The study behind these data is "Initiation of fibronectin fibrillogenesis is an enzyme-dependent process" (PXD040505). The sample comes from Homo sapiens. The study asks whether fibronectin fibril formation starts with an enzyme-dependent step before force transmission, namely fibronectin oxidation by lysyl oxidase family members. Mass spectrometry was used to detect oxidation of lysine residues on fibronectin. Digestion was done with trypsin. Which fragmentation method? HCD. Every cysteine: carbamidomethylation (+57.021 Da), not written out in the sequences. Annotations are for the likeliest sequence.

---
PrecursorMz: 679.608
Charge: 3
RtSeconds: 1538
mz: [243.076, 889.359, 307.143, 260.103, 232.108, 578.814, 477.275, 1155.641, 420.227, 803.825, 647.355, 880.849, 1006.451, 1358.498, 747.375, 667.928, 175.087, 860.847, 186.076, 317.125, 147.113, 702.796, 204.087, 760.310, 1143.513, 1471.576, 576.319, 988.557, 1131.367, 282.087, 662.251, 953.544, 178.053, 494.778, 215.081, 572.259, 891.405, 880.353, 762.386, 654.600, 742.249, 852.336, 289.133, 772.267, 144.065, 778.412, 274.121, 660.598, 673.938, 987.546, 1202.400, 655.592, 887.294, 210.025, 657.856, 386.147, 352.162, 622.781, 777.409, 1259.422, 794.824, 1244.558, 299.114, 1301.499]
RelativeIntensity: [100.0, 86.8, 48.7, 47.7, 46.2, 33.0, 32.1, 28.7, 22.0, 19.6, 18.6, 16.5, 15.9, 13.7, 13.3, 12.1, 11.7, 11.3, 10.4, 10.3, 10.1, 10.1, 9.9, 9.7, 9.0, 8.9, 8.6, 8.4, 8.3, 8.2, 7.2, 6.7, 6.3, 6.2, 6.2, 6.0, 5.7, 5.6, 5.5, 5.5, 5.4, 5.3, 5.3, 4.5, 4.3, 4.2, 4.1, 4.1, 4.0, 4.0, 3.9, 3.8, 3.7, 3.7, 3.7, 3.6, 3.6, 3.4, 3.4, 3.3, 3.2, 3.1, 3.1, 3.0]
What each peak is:
147.113,y1
232.108,a2
260.103,b2
274.121,internal IC
289.133,a3
299.114,b3-H2O
307.143,y2
317.125,b3
420.227,y3
572.259,y10²⁺
576.319,y5
622.781,y11²⁺
647.355,y6
660.598,y17³⁺
673.938,p-NH3³⁺
702.796,y12²⁺
760.310,y13²⁺
762.386,y7
794.824,y14-H2O²⁺
803.825,y14²⁺
852.336,y15-NH3²⁺
860.847,y15²⁺
880.353,y16-H2O²⁺
880.849,y16-NH3²⁺
889.359,y16²⁺
1006.451,y9
1143.513,y10
1244.558,y11
Sequences that fit:
1. GW[+15.9949]GNSDCTHDEDAGVICK 75%
Observed mass: 2035.802 Da